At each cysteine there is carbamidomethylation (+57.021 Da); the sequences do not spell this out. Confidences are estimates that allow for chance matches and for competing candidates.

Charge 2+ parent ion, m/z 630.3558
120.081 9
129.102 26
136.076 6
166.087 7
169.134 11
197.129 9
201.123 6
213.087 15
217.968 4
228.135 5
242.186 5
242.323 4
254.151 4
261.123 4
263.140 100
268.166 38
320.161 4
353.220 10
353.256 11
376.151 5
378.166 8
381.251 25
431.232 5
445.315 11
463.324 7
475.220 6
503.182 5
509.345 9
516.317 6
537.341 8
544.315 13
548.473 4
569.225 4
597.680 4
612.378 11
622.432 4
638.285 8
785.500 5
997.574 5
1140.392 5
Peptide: LKPVAIYPDPF [secure, 99%]
Monoisotopic mass: 1258.6962 Da | Intensity explained: 58% | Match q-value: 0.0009 | Protein: Glutamine synthetase (gln-3, Q9U307) | Protein positions: 84-94 | Precursor neutral mass: 1258.697 Da | Stretches of unproven order: L1-K2, P3-A5
Peak identities: 120.081 = F immonium, 136.076 = Y immonium, 166.087 = y1, 242.186 = b2, 263.140 = y2, 268.166 = internal PVA, 376.151 = internal YPD, 378.166 = y3, 381.251 = internal PVAI, 475.220 = y4, 509.345 = b5, 544.315 = internal PVAIY, 622.432 = b6, 638.285 = y5, 785.500 = b7, 997.574 = b9

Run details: Material from Caenorhabditis elegans was analysed. Protein cleavage by chymotrypsin.